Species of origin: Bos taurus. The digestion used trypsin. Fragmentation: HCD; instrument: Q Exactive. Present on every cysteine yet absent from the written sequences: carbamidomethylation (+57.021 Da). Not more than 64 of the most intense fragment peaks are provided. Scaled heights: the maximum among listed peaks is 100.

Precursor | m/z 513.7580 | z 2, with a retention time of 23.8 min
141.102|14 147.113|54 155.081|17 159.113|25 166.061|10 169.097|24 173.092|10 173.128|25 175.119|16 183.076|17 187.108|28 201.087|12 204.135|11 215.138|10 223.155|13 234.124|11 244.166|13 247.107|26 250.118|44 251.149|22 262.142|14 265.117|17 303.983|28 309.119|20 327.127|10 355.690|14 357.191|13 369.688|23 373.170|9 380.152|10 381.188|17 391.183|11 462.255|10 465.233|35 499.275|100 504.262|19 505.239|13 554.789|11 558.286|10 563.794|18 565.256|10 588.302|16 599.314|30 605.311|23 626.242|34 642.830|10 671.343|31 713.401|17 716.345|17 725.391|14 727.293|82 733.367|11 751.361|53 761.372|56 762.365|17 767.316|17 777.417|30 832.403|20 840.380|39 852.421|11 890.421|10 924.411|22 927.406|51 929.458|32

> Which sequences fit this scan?
* PPAPSDDSIK: 99%

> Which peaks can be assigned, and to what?
147.113 [y1 +K], 462.255 [y4 +DSI], 761.372 [y7 +PSD], 381.188 [y7 2+], 832.403 [y8 +A], 929.458 [y9 +P], 465.233 [y9 2+], 565.256 [b6], 767.316 [b8 +DS], 505.239 [precursor-NH3 2+]

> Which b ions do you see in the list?
b6 and b8.

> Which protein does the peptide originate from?
Heme-binding protein 1 (HEBP1, Q148C9), residues 112 to 121 (not unique: other genes encoding it, 2).